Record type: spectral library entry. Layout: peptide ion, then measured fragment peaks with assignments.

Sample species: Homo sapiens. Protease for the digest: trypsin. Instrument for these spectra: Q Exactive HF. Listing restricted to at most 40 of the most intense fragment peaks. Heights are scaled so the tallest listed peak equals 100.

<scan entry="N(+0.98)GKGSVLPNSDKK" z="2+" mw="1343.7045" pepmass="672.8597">
<productMz>100.039 129.102 130.085 147.112 186.124 208.247 247.138 275.207 283.139 306.025 340.160 358.171 390.237 445.207 460.258 484.261 499.263 526.260 542.258 558.288 559.296 615.347 639.346 654.367 655.344 657.354 663.850 676.361 688.364 801.439 900.509 987.544 1044.570 1226.073</productMz>
<abundance>4 100 5 11 10 4 4 19 21 6 9 7 5 7 24 8 25 7 10 5 42 10 6 9 7 9 20 5 76 27 8 10 53 6</abundance>
<ion>"" "y1-H2O" "y1-NH3" "y1" "internal GK" "" "" "y2" "b3-H2O" "" "b4-H2O" "b4" "y3" "b5" "" "" "" "b6-H2O" "internal PNSDK" "" "" "y12(2+)" "b7-H2O" "" "" "b7" "prec-H2O(2+)" "" "y6" "y7" "y8" "y9" "y10" ""</ion>
</scan>
Assignment confidence: confident, 99%